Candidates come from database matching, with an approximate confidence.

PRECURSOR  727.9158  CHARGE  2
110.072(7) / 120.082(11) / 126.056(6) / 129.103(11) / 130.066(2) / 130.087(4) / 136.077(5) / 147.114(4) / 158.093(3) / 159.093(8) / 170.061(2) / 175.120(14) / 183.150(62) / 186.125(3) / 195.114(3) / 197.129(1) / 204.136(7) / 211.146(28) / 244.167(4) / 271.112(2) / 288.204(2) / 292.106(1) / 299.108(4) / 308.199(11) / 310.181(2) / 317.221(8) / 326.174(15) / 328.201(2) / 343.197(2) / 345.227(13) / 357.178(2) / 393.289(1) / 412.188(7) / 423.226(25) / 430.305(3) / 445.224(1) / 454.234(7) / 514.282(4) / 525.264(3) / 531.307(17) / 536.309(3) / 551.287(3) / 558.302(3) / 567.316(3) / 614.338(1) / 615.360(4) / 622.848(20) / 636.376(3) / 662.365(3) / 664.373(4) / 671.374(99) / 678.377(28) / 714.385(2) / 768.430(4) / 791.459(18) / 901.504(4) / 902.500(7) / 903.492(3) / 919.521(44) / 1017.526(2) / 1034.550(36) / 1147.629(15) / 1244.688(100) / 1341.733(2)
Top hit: LPPLDQLFWGLR (secure)
Theoretical neutral mass: 1453.8082 Da
Explained intensity: 85%
Cleavages seen: 11 of 11
Protein: Nucleotide triphosphate diphosphatase NUDT15 (NUDT15, Q9NV35)
Residues: 128-139
Annotated peaks: {"imm. F": 120.082, "y1-NH3": 158.093, "imm. W": 159.093, "y1": 175.120, "a2": 183.150, "internal PP": 195.114, "b2": 211.146, "y2": 288.204, "b3": 308.199, "internal PLD": 326.174, "y3-NH3": 328.201, "y3": 345.227, "internal LDQ": 357.178, "internal PPLD": 423.226, "internal PLDQ": 454.234, "y4-NH3": 514.282, "y4": 531.307, "b5": 536.309, "internal PPLDQ": 551.287, "internal PLDQL": 567.316, "y10-NH3++": 614.338, "y10++": 622.848, "a6": 636.376, "y11-H2O++": 662.365, "b6": 664.373, "y11++": 671.374, "y5": 678.377, "internal PLDQLF": 714.385, "y6": 791.459, "y7-NH3": 902.500, "y7": 919.521, "y8-NH3": 1017.526, "y8": 1034.550, "y9": 1147.629, "y10": 1244.688, "y11": 1341.733}

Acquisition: Sampled organism(s): Homo sapiens. The experiment used HCD for fragmentation.